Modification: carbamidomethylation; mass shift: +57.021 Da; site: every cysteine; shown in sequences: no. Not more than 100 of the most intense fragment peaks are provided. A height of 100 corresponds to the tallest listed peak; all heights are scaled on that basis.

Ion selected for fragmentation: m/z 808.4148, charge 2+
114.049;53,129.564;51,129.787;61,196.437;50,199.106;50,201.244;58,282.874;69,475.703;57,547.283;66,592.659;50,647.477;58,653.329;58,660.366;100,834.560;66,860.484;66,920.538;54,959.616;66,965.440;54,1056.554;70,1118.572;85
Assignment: ETPGLEETVLQNASK, probability 0.90
PTMs: none
Theoretical neutral mass: 1614.8101 Da
Mass error: +3.1 ppm
Matched intensity: 26%
Bond coverage: 4 of 14
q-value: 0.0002
Measured neutral mass: 1614.815 Da
Peak identities: y5 at 547.28; y6 at 660.37; y8 at 860.48; y10 at 1118.57

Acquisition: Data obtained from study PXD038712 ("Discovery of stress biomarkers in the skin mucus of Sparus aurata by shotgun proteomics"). The biological material was derived from Sparus aurata. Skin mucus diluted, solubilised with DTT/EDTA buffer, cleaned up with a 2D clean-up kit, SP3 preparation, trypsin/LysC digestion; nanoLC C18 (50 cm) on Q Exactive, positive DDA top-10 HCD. Experimental condition: material: skin mucus; treatment: hypoxia. The peptides come from proteins digested with trypsin. MS instrument: Q Exactive.